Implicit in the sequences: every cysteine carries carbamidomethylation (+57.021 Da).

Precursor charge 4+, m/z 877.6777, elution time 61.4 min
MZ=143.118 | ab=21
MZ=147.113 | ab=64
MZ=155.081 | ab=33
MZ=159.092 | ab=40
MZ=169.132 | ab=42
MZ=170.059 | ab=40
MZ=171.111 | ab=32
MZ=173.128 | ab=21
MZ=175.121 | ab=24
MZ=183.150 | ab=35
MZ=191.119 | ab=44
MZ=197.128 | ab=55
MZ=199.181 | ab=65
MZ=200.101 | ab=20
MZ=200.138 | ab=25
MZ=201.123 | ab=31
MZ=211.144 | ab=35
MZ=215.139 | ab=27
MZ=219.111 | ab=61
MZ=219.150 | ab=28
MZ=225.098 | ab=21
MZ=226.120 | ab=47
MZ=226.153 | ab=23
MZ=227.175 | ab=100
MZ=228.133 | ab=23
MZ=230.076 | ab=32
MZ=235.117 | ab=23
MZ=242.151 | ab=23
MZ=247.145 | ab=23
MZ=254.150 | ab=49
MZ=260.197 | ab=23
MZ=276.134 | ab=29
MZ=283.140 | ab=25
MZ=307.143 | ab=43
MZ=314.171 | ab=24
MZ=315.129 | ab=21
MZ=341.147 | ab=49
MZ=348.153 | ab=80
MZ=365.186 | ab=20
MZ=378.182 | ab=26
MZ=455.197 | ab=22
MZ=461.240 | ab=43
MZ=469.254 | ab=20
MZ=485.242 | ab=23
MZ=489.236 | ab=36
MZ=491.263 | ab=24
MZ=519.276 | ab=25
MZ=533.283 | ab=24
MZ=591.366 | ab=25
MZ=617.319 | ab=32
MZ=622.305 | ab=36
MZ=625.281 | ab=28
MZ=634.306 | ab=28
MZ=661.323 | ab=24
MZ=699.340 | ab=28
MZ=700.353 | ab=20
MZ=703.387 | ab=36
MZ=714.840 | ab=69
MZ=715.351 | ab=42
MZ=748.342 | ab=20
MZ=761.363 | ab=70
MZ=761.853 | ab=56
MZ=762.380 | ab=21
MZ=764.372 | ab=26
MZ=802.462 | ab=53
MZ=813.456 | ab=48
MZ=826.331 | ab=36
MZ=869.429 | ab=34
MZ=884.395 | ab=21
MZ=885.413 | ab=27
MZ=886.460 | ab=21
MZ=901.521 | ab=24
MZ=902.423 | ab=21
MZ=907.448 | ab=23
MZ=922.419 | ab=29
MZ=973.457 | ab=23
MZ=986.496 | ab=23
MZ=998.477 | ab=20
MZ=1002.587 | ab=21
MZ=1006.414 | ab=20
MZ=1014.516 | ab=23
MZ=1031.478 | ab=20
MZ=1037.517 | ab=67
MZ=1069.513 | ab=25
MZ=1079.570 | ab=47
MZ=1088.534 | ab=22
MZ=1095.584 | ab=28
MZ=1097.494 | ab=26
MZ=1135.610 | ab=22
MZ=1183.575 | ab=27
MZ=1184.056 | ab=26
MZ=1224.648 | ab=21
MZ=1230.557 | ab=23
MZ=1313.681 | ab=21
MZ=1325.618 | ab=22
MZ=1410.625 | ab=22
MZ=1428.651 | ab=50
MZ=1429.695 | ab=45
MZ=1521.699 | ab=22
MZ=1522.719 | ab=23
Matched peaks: no ion series assigned
Potential peptides: none found

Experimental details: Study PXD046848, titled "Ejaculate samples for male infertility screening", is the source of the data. The material is from Homo sapiens. Sample conditions: material: whole ejaculate; clinical group: healthy normozoospermic fertile. Enzyme used for proteolysis: trypsin. Measurements were performed with Q Exactive HF as the instrument.